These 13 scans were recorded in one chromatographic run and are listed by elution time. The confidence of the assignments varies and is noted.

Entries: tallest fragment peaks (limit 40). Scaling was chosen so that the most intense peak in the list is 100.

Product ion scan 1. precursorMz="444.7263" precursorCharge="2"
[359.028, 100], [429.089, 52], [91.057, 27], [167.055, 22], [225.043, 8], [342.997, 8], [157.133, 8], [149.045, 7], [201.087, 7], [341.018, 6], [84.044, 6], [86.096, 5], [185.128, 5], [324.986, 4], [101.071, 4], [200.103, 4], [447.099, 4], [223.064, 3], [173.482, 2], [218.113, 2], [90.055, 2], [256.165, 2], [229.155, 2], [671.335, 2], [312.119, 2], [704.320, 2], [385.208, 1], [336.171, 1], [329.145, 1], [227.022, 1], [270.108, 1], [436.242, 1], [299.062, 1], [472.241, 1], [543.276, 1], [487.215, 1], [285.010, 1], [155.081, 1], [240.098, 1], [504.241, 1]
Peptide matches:
- ALAESAQQA	0.90
Annotation:
84.044 imm. E-H2O
86.096 imm. L/I
90.055 y1
101.071 imm. Q
157.133 a2
185.128 b2
200.103 y2-H2O
201.087 y2-NH3
218.113 y2
256.165 b3
329.145 y3-NH3
385.208 b4
472.241 b5
487.215 y5-NH3
504.241 y5
543.276 b6
671.335 b7
704.320 y7

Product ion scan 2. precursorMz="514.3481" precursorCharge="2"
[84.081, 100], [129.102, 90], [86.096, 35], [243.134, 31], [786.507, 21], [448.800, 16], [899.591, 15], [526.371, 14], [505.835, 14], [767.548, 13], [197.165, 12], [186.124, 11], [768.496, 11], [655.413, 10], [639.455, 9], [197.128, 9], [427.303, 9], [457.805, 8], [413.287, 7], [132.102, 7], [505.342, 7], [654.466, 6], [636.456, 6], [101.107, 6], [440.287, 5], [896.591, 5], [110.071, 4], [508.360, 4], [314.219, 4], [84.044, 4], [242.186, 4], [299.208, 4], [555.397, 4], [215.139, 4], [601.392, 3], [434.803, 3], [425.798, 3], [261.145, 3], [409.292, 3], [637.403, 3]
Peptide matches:
- KLGKKVIEL	0.99
Annotation:
84.044 imm. E-H2O
84.081 imm. K-NH3
86.096 imm. L/I
101.107 a1
132.102 y1
186.124 internal-GK
242.186 b2
243.134 y2-H2O
261.145 y2
299.208 b3
314.219 internal-GKK
409.292 b4-H2O
413.287 internal-GKKV
427.303 b4
440.287 b8-NH3^2+
448.800 b8^2+
505.342 p-H2O^2+
505.835 p-NH3^2+
555.397 b5
601.392 y5
636.456 b6-H2O
654.466 b6
767.548 b7
768.496 y7-H2O
786.507 y7
896.591 b8
899.591 y8

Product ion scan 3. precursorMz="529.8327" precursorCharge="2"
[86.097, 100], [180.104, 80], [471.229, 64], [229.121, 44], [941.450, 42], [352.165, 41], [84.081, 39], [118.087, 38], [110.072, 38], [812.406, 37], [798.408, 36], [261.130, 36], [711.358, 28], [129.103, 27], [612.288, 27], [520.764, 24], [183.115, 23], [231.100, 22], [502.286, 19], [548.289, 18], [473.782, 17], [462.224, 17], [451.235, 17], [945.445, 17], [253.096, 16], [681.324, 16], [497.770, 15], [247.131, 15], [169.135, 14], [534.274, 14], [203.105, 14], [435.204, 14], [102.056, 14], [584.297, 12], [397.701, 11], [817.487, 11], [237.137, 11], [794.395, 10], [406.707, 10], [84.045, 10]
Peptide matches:
- KLRLLREM	0.50
- KLIREVSTL	0.05
- something else	0.45
Annotation (first sequence):
84.045 imm. E-H2O
84.081 imm. K-NH3
86.097 imm. L/I
102.056 imm. E
435.204 y3
548.289 y4
817.487 y6

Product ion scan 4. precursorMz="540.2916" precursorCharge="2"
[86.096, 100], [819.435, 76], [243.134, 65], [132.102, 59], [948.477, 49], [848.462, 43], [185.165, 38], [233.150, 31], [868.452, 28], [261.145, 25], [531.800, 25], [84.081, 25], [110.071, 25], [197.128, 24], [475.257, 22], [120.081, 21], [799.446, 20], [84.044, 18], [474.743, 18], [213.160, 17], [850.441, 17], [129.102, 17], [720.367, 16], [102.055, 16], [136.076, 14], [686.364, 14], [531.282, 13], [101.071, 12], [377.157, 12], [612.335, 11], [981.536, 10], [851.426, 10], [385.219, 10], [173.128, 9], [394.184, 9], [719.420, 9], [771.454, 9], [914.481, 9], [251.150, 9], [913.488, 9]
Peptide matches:
- KTFQNTVEL	0.99
Annotation:
84.044 imm. E-H2O
84.081 imm. K-NH3
86.096 imm. L/I
101.071 imm. Q
102.055 imm. E
120.081 imm. F
132.102 y1
243.134 y2-H2O
261.145 y2
474.743 b8^2+
531.282 p-H2O^2+
720.367 b6
819.435 b7
948.477 b8
Likely co-fragmented peptide: VLQQHLETL (2+, m/z 540.81): b2 213.160, y2 233.150, y5 612.335, b6 719.420, b7 848.462, y7 868.452, y8 981.536

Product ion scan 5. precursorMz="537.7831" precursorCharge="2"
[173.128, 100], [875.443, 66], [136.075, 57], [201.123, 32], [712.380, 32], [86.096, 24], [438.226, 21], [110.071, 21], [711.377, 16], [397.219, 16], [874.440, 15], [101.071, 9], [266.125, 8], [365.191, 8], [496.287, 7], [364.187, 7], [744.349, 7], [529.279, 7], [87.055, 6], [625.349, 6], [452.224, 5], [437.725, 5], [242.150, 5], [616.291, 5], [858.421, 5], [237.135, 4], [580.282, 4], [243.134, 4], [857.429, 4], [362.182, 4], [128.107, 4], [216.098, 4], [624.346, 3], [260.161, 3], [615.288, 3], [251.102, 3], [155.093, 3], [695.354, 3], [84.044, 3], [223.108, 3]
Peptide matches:
- SLYSQVHQI	0.99
Annotation:
84.044 imm. Q-NH3
86.096 imm. L/I
101.071 imm. Q
110.071 imm. H
136.075 imm. Y
173.128 a2
201.123 b2
216.098 internal-SQ
223.108 internal-YS-CO
237.135 internal-VH
242.150 y2-H2O
243.134 y2-NH3
251.102 internal-YS
260.161 y2
266.125 internal-HQ
364.187 b3
365.191 internal-QVH
397.219 y3
437.725 y7^2+
452.224 internal-SQVH
496.287 y4
624.346 y5
711.377 y6
874.440 y7

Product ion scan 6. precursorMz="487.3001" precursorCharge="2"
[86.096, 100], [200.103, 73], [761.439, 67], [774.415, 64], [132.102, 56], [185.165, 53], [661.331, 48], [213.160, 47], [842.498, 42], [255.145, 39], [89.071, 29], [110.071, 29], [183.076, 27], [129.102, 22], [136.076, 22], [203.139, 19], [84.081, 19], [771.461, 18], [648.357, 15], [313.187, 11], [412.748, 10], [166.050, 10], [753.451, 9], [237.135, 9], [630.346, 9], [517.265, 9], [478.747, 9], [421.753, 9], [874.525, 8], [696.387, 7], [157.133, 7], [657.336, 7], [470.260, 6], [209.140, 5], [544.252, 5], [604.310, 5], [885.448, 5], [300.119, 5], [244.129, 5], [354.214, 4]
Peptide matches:
- VLIKDTTAL	0.99
Annotation:
84.081 imm. K-NH3
86.096 imm. L/I
132.102 y1
185.165 a2
203.139 y2
213.160 b2
244.129 internal-KD
412.748 b8-H2O^2+
421.753 b8^2+
630.346 y6-H2O
648.357 y6
753.451 b7-H2O
761.439 y7
771.461 b7
842.498 b8
874.525 y8
Likely co-fragmented peptide: AQIGSYVHV (2+, m/z 487.26): b2 200.103, y2 255.145, b3 313.187, y3 354.214, y5 604.310, y6 661.331, y7 774.415

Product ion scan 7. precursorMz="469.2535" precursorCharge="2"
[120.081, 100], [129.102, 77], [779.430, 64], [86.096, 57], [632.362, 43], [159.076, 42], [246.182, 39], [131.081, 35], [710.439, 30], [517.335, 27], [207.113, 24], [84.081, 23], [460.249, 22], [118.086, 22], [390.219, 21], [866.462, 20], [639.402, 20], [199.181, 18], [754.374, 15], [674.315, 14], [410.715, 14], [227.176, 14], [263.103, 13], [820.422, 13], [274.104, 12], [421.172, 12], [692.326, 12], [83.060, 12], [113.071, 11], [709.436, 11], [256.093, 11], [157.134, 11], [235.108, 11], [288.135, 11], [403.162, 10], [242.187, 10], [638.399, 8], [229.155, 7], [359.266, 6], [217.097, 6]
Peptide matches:
- ASFDGTIKV	0.99
Annotation:
84.081 imm. K-NH3
86.096 imm. L/I
118.086 y1
120.081 imm. F
131.081 a2
159.076 b2
207.113 internal-SF-CO
217.097 internal-SF-H2O
229.155 y2-NH3
235.108 internal-SF
242.187 internal-IK
246.182 y2
256.093 internal-DGT-H2O
263.103 internal-FD
274.104 internal-DGT
288.135 b3-H2O
359.266 y3
390.219 y7^2+
403.162 b4-H2O
410.715 b8^2+
421.172 b4
460.249 p-H2O^2+
517.335 y5
632.362 y6
674.315 b7-H2O
692.326 b7
779.430 y7
820.422 b8
866.462 y8

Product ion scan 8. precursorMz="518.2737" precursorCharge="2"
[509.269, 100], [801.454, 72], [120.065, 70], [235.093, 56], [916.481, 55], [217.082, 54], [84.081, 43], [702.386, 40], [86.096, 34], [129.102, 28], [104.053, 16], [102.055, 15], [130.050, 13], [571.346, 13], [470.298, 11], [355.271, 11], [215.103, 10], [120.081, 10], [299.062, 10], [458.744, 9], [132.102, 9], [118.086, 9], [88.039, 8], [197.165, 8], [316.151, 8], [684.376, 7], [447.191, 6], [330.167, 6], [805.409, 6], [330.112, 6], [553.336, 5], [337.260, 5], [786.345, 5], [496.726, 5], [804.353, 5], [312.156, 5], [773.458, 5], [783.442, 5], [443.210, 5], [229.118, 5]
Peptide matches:
- KLLDTMVDT	0.99
Annotation:
84.081 imm. K-NH3
86.096 imm. L/I
88.039 imm. D
102.055 y1-H2O
104.053 imm. M
120.065 y1
215.103 internal-VD
217.082 y2-H2O
229.118 internal-LD
235.093 y2
312.156 internal-LDT-H2O
316.151 y3-H2O
330.167 internal-LDT
337.260 b3-H2O
355.271 b3
447.191 y4-H2O
458.744 b8^2+
470.298 b4
509.269 p-H2O^2+
553.336 b5-H2O
571.346 b5
684.376 b6-H2O
702.386 b6
773.458 a7
783.442 b7-H2O
801.454 b7
916.481 b8

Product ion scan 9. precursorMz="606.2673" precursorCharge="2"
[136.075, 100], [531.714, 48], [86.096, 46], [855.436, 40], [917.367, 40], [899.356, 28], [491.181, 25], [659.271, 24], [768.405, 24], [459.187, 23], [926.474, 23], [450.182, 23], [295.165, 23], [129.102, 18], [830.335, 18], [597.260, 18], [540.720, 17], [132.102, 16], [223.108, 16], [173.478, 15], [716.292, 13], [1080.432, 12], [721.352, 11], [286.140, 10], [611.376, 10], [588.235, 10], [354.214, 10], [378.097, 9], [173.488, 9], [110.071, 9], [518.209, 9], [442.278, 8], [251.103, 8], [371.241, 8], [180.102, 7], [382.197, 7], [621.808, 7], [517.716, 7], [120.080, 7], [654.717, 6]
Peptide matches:
- IM[Oxidation]DDPAGNSYL	0.99
Annotation:
86.096 imm. L/I
132.102 y1
136.075 imm. Y
223.108 internal-SY-CO
251.103 internal-SY
295.165 y2
378.097 internal-M[Oxidation]DD
382.197 y3
491.181 b4
588.235 b5
597.260 p-H2O^2+
659.271 b6
716.292 b7
721.352 y7
830.335 b8
899.356 b9-H2O
917.367 b9
1080.432 b10

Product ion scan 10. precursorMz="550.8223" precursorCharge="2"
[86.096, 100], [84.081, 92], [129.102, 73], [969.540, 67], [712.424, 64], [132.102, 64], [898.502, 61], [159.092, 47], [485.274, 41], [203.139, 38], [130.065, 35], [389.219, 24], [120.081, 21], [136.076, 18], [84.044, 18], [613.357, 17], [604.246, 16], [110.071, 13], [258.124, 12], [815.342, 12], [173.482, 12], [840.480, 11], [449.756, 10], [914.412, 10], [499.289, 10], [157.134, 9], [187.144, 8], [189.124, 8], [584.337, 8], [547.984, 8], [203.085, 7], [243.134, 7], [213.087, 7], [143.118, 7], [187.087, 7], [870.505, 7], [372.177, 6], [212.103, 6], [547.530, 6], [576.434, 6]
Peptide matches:
- KLEELVWAI	0.99
Annotation:
84.044 imm. E-H2O
84.081 imm. K-NH3
86.096 imm. L/I
132.102 y1
159.092 imm. W
203.139 y2
243.134 internal-LE
258.124 internal-WA
372.177 internal-LEE
389.219 y3
449.756 b7^2+
485.274 b8^2+
613.357 b5
712.424 b6
870.505 a7
898.502 b7
969.540 b8
Likely co-fragmented peptide: M[Oxidation]MPDLPNVGL (2+, m/z 551.77): y2 189.124, y5 499.289, b5 604.246, b7 815.342, b8 914.412

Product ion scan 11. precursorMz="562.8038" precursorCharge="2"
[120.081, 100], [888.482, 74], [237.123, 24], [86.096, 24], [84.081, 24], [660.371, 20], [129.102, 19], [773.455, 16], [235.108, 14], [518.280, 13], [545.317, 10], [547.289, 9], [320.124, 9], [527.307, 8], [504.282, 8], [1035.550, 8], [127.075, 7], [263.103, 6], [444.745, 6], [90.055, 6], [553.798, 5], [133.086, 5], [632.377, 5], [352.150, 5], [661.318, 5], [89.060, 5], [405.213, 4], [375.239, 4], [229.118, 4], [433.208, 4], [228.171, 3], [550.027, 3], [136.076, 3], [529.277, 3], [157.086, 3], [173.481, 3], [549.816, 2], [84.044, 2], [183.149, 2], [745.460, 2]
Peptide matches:
- KVFGDILDFA	0.99
Annotation:
84.081 imm. K-NH3
86.096 imm. L/I
90.055 y1
120.081 imm. F
228.171 b2
229.118 internal-DI
235.108 internal-DF-CO
237.123 y2
263.103 internal-DF
320.124 internal-FGD
352.150 y3
375.239 b3
433.208 internal-FGDI
444.745 b8^2+
518.280 b9^2+
529.277 b5-H2O
547.289 b5
553.798 p-H2O^2+
632.377 a6
660.371 b6
745.460 a7
773.455 b7
888.482 b8
1035.550 b9

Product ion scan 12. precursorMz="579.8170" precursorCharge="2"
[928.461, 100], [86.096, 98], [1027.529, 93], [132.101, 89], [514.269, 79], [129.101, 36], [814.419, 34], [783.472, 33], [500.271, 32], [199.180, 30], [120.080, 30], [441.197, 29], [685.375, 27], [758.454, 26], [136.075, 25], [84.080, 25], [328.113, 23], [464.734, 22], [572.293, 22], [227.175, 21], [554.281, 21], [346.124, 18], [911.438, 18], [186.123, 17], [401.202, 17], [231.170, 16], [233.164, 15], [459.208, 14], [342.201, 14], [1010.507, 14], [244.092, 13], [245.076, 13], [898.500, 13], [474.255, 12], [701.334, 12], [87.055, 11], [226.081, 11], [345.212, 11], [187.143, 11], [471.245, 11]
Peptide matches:
- ILDETLENVL	0.99
Annotation:
86.096 imm. L/I
87.055 imm. N
132.101 y1
199.180 a2
226.081 internal-EN-H2O
227.175 b2
231.170 y2
244.092 internal-EN
245.076 internal-DE
328.113 internal-DET-H2O
342.201 b3
345.212 y3
346.124 internal-DET
459.208 internal-LDET
471.245 b4
474.255 y4
554.281 b5-H2O
572.293 b5
685.375 b6
814.419 b7
911.438 b8-NH3
928.461 b8
1010.507 b9-NH3
1027.529 b9

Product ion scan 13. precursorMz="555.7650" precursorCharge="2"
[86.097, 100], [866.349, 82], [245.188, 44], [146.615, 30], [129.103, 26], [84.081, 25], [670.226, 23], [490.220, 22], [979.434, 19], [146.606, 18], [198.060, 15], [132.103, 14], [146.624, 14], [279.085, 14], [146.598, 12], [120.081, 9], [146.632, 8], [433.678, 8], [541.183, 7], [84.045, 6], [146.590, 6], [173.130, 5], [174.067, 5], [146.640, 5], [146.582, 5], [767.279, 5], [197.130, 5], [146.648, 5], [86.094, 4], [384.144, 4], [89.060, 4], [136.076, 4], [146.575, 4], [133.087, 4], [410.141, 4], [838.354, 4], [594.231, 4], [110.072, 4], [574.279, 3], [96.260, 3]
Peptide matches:
- M[Oxidation]MFDEPVLL	0.60
- MM[Oxidation]FDEPVLL	0.40
Annotation (first sequence):
84.045 imm. E-H2O
86.097 imm. L/I
120.081 imm. F
132.103 y1
197.130 internal-PV
245.188 y2
279.085 b2
541.183 b4
670.226 b5
767.279 b6
838.354 a7
866.349 b7
979.434 b8

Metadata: Biological source: Homo sapiens. Conditions of this sample: run type: fraction series; strain: SK-N-MC expressing HLA-A*02:01; material: cells; health: Ewing sarcoma; treatment: interferon gamma; dose: 100 IU/mL; time: 24 h; extract: HLA class I peptides (bb7.2 immunoprecipitation); fraction: 8. The workflow contained no protease digestion step. The measurements used Orbitrap Fusion as the mass spectrometer and HCD for fragmentation.